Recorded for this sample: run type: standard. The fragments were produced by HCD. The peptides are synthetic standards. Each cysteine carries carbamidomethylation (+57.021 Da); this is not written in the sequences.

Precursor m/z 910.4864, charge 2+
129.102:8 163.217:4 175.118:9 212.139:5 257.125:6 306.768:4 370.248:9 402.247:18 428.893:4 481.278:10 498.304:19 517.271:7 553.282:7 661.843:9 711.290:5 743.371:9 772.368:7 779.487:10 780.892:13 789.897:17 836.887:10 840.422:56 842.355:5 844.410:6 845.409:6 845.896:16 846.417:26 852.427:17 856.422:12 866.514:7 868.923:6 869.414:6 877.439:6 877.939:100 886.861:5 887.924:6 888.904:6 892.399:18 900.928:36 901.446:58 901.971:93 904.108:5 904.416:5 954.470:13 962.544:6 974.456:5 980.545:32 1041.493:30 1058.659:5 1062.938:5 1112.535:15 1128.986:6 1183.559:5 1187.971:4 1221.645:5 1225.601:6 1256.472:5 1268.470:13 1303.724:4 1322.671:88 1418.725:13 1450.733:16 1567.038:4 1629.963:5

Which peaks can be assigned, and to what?
ion	m/z
y1	175.118
QQ internal	257.125
b3	370.248
y3	402.247
b4-NH3	481.278
b4	498.304
y4	517.271
y12++	661.843
y6	743.371
b7	779.487
y14-H2O++	780.892
y14++	789.897
y7	840.422
b8	866.514
precursor-NH3++	901.971
y8	954.470
b9-H2O	962.544
b9	980.545
y9	1041.493
y10	1112.535
y11	1225.601
b12	1303.724
y12	1322.671
b13	1418.725
y13	1450.733

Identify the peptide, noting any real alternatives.
KIQQPLASNPPEDLNR
Est. probability: 99%
Close rivals: none found

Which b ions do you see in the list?
b3, b4, b7, b8, b9, b12 and b13.